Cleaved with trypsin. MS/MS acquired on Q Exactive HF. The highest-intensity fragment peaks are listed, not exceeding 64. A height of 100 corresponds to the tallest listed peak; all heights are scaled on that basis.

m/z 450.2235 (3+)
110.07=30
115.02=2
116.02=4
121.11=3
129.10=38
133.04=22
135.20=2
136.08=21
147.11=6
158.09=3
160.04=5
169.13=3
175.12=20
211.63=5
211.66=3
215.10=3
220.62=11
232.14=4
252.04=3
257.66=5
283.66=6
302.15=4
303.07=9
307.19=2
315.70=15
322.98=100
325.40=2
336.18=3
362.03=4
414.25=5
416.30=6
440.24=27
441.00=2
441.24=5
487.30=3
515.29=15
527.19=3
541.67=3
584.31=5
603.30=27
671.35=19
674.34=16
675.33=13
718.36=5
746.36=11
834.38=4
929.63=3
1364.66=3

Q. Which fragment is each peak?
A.
175.12,y_1 +R
440.24,y_3 +HQ
220.62,y_3++
603.30,y_4 +Y
302.15,y_4++
674.34,y_5 +A
834.38,y_6 +C(+57.02)
414.25,b_4
515.29,b_5 +T
675.33,b_6 +C(+57.02)
746.36,b_7 +A
158.09,y_1-NH3
487.30,a_5
110.07,immonium H
133.04,immonium C(cam)
136.08,immonium Y

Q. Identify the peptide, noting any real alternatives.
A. RVTGTC(+57.02)AYHQR
Assignment confidence: confident, 99%

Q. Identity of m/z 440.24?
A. Ion: y_3. m/z: 440.24. Corresponds to the last 3 residues (HQR), charge 1+.

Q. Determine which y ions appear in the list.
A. y1, y3, y4, y5 and y6.

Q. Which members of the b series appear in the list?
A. b4, b5, b6 and b7.